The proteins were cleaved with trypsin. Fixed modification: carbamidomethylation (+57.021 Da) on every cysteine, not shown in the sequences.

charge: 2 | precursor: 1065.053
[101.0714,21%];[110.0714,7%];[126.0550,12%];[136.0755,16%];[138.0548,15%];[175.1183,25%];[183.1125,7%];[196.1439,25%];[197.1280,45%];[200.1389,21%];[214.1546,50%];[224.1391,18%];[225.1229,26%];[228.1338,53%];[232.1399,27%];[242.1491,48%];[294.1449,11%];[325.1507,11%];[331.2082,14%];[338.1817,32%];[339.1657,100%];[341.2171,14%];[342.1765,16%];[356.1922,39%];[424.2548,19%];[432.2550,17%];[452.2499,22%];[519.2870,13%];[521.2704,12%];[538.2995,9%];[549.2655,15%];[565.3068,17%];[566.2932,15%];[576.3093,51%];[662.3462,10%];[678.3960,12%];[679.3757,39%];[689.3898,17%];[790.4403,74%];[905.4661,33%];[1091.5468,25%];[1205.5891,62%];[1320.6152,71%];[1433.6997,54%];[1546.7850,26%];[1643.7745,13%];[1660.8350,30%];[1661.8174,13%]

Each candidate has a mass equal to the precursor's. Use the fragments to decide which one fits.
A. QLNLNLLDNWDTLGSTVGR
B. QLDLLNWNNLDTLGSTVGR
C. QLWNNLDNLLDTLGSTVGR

A, peptide QLNLNLLDNWDTLGSTVGR.

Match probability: 99%
Annotation: 101.07 a1, 175.12 y1, 200.14 internal LN-28, 214.15 a2, 224.14 b2-18, 225.12 b2-17, 228.13 internal LN, 232.14 y2, 242.15 b2, 331.21 y3, 338.18 b3-18, 339.17 b3-17, 341.22 internal LNL, 342.18 internal NLN, 356.19 b3, 432.26 y4, 452.25 b4-17, 519.29 y5, 565.31 b5-18, 566.29 b5-17, 576.31 y6, 678.40 b6-18, 679.38 b6-17, 689.39 y7, 790.44 y8, 905.47 y9, 1091.55 y10, 1205.59 y11, 1320.62 y12, 1433.70 y13, 1546.79 y14, 1660.84 y15